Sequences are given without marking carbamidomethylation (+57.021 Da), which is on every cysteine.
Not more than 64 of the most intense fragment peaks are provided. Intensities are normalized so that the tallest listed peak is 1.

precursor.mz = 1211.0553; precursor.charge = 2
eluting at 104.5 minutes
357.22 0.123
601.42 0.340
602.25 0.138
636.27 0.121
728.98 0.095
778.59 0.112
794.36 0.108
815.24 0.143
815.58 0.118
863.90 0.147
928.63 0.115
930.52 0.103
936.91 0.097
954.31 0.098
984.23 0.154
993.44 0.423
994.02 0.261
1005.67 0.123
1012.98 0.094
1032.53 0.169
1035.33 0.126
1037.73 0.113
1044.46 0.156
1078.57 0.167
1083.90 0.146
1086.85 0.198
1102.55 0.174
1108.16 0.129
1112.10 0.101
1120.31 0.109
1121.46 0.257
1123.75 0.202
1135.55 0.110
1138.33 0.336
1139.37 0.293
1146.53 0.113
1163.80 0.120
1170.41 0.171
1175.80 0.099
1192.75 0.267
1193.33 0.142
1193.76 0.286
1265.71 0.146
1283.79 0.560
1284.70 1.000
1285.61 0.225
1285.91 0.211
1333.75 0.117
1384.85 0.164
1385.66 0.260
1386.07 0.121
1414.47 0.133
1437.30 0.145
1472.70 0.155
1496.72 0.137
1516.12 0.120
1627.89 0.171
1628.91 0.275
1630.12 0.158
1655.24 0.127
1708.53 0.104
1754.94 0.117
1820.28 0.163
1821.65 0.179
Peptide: MSMSPEMDQTPQQDTLPFPLK
Estimated confidence: high, 90%
Error: -4.2 ppm
Explained intensity: 29%
Cleavages seen: 8 of 20
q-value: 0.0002
Source protein: PPM-type phosphatase domain-containing protein (AB1Y20_010410, A0AB34IS29)
Residues: 50-70
Precursor neutral mass: 2420.096 Da
Labelled peaks:
357.22 → y3
601.42 → y5
815.58 → y7
930.52 → y8
1283.79 → y11
1384.85 → y12
1627.89 → y14
993.44 → y17 2+
794.36 → b7
1138.33 → b10
1265.71 → y11-H2O
1120.31 → b10-H2O
1121.46 → b10-NH3
602.25 → y5 M+1
1139.37 → b10 M+1

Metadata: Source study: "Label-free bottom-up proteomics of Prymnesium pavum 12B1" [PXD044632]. Source organism: Prymnesium parvum. The sample: strain: 12B1; material: lyophilized cell pellet; extract: tryptic peptides (urea/SDS lysate). Cleaved with trypsin. Spectra from Orbitrap Fusion, fragmentation method CID. Low-resolution MS/MS; allow 0.5 m/z on fragment masses.